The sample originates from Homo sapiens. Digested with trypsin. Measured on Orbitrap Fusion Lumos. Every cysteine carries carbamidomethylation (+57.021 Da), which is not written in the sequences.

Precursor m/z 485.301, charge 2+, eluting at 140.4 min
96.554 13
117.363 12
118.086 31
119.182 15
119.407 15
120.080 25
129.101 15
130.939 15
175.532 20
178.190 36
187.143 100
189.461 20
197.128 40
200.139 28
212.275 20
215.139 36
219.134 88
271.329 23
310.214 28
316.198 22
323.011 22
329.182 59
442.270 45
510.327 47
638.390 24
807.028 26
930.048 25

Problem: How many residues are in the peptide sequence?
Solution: Number of residues: 9.

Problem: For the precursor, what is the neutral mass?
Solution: 968.587 Da, found by subtracting 1.00728 from the m/z and multiplying the difference by 2.

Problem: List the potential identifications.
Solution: TLNIPVLTV (confident, 99%)

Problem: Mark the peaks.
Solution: y1 (118.086), a2 (187.143), b2-H2O (197.128), b2 (215.139), y2 (219.134), internal-IPV (310.214), b3 (329.182), b4 (442.270), y5-H2O (510.327), b6 (638.390)

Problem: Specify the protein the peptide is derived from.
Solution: Lysosome membrane protein 2 (SCARB2, Q14108), residues 135 to 143.

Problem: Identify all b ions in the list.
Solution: b2, b3, b4 and b6.

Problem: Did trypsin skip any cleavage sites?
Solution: There are none.

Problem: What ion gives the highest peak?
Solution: The ion a2 gives the peak at m/z 187.143; it corresponds to the first 2 residues (TL), charge 1+, minus CO.